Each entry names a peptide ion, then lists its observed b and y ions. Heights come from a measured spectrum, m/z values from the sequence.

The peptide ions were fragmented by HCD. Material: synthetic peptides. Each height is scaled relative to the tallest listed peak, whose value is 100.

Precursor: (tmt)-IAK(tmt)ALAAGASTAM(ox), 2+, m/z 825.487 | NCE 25
166.053: 18% y1 | 237.090: 16% y2 | 338.138: 12% y3 | 343.254: 8% b1 | 414.291: 3% b2 | 425.170: 11% y4 |
496.207: 2% y5 | 513.857: 10% b6^2 | 549.376: 18% b7^2 | 553.229: 10% y6 | 577.887: 11% b8^2 | 613.405: 37% b9^2 |
624.266: 8% y7 | 656.921: 38% b10^2 | 695.303: 6% y8 | 707.445: 65% b11^2 | 742.964: 100% b12^2 | 771.549: 5% b3 |
842.586: 4% b4 | 955.670: 11% b5 | 1026.708: 16% b6 | 1097.745: 14% b7 | 1154.766: 7% b8 | 1225.803: 12% b9 |
1312.835: 9% b10 | 1413.883: 5% b11

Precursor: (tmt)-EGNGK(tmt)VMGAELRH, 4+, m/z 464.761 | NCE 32
156.077: 9% y1 | 213.135: 2% y3^2 | 277.656: 1% y4^2 | 312.178: 2% y2 | 313.174: 3% y5^2 | 341.685: 5% y6^2 |
359.213: 2% b1 | 407.205: 4% y7^2 | 416.234: 5% b2 | 425.262: 11% y3 | 472.782: 100% b5^2 | 522.316: 65% b6^2 |
530.277: 4% b3 | 554.305: 9% y4 | 567.655: 3% b12^3 | 587.299: 4% b4 | 587.836: 6% b7^2 | 616.347: 10% b8^2 |
625.342: 6% y5 | 651.866: 3% b9^2 | 682.363: 38% y6 | 716.387: 2% b10^2 | 813.404: 14% y7 | 912.472: 1% y8

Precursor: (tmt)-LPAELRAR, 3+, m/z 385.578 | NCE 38
175.119: 23% y1 | 201.632: 2% y3^2 | 246.156: 19% y2 | 258.174: 78% y4^2 | 322.696: 1% y5^2 | 343.254: 100% b1 |
358.214: 3% y6^2 | 402.257: 2% y3 | 406.741: 81% y7^2 | 440.307: 6% b2 | 455.290: 6% b6^2 | 511.344: 24% b3 |
515.341: 3% y4 | 640.387: 14% b4 | 644.384: 2% y5 | 715.421: 3% y6 | 812.474: 7% y7

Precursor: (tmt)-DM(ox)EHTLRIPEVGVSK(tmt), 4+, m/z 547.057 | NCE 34
232.158: 5% y2^2 | 281.692: 1% y3^2 | 345.197: 5% b1 | 376.276: 26% y1 | 376.860: 2% b7^3 | 379.671: 4% b4^2 |
414.555: 1% b8^3 | 430.195: 1% b5^2 | 446.906: 2% b9^3 | 463.308: 100% y2 | 489.920: 19% b10^3 | 522.317: 2% y12^3 |
522.943: 8% b11^3 | 541.950: 18% b12^3 | 562.376: 11% y3 | 564.787: 4% b7^2 | 603.984: 1% b14^3 | 614.343: 2% y14^3 |
619.398: 31% y4 | 621.329: 3% b8^2 | 663.919: 7% y10^2 | 714.443: 14% y11^2 | 718.466: 3% y5 | 734.377: 40% b10^2 |
782.972: 1% y12^2 | 783.911: 6% b11^2 | 812.422: 37% b12^2 | 847.509: 1% y6 | 861.956: 1% b13^2

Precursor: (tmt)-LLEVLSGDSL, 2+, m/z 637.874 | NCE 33
132.102: 15% y1 | 219.134: 42% y2 | 334.161: 2% y3 | 343.254: 10% b1 | 391.182: 1% y4 | 456.338: 11% b2 |
478.214: 6% y5 | 585.381: 50% b3 | 684.449: 100% b4 | 797.533: 74% b5 | 884.565: 24% b6 | 941.587: 9% b7 |
1056.614: 29% b8 | 1143.646: 5% b9

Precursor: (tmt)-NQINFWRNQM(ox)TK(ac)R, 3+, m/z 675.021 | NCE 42
175.119: 100% y1 | 344.213: 47% b1 | 345.224: 75% y2 | 446.272: 21% y3 | 472.272: 99% b2 | 585.356: 38% b3 |
594.827: 14% b7^2 | 651.849: 10% b8^2 | 699.399: 52% b4 | 715.878: 11% b9^2 | 846.467: 21% b5 | 1032.546: 5% b6

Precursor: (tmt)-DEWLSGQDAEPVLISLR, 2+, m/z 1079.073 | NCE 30
175.119: 48% y1 | 288.203: 8% y2 | 345.197: 73% b1 | 375.235: 41% y3 | 474.240: 100% b2 | 488.319: 17% y4 |
601.403: 11% y5 | 660.319: 65% b3 | 773.403: 54% b4 | 797.524: 68% y7 | 860.435: 27% b5 | 917.457: 8% b6 |
926.567: 9% y8 | 997.604: 53% y9 | 1045.515: 12% b7 | 1160.542: 36% b8 | 1231.579: 10% b9 | 1297.711: 8% y12 |
1360.622: 18% b10 | 1384.743: 23% y13

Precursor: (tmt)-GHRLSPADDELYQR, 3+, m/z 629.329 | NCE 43
175.119: 100% y1 | 212.629: 7% b2^2 | 287.192: 14% b1 | 290.679: 18% b3^2 | 303.178: 11% y2 | 347.222: 5% b4^2 |
390.738: 10% b5^2 | 424.251: 20% b2 | 466.241: 19% y3 | 474.782: 5% b7^2 | 532.296: 44% b8^2 | 579.325: 28% y4 |
589.809: 95% b9^2 | 654.331: 61% b10^2 | 708.367: 44% y5 | 710.873: 8% b11^2 | 792.404: 4% b12^2 | 823.394: 30% y6 |
856.434: 6% b13^2 | 938.421: 11% y7 | 1009.458: 11% y8 | 1106.511: 17% y9 | 1178.612: 4% b9 | 1193.543: 7% y10 |
1307.654: 5% b10

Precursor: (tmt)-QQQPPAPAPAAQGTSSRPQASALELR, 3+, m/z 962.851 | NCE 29
175.119: 9% y1 | 288.203: 29% y2 | 358.229: 18% b1 | 486.287: 21% b2 | 614.346: 68% b3 | 879.489: 12% b6 |
920.487: 6% y18^2 | 952.003: 3% b17^2 | 984.547: 12% y9 | 1004.532: 18% y20^2 | 1040.051: 3% y21^2 | 1047.578: 6% b8 |
1088.577: 15% y22^2 | 1137.104: 100% y23^2 | 1201.133: 9% y24^2 | 1265.162: 12% y25^2 | 1286.705: 3% b11 | 1300.175: 21% b24^2 |
1356.717: 6% b25^2

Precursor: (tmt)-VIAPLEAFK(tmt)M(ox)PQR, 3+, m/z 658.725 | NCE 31
175.119: 57% y1 | 303.178: 2% y2 | 329.239: 100% b1 | 400.230: 31% y3 | 442.323: 46% b2 | 452.765: 3% y5^2 |
513.360: 100% b3 | 526.300: 10% y6^2 | 547.266: 8% y4 | 561.818: 89% y7^2 | 610.413: 2% b4 | 626.339: 7% y8^2 |
714.455: 77% b9^2 | 723.497: 24% b5 | 731.408: 46% y10^2 | 766.926: 36% y11^2 | 787.973: 49% b10^2 | 823.469: 76% y12^2 |
852.539: 55% b6 | 900.528: 34% b12^2 | 904.524: 5% y5 | 923.576: 16% b7 | 1051.592: 3% y6 | 1070.645: 5% b8 |
1122.629: 3% y7 | 1461.809: 5% y10

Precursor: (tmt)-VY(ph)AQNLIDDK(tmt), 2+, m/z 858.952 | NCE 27
329.239: 25% b1 | 376.276: 100% y1 | 491.303: 82% y2 | 572.268: 10% b2 | 606.330: 27% y3 | 643.305: 7% b3 |
719.414: 14% y4 | 771.364: 13% b4 | 832.498: 9% y5 | 885.407: 10% b5 | 946.541: 10% y6 | 998.491: 13% b6 |
1074.599: 6% y7 | 1111.575: 15% b7 | 1145.636: 5% y8 | 1226.602: 39% b8 | 1341.629: 37% b9 | 1388.666: 13% y9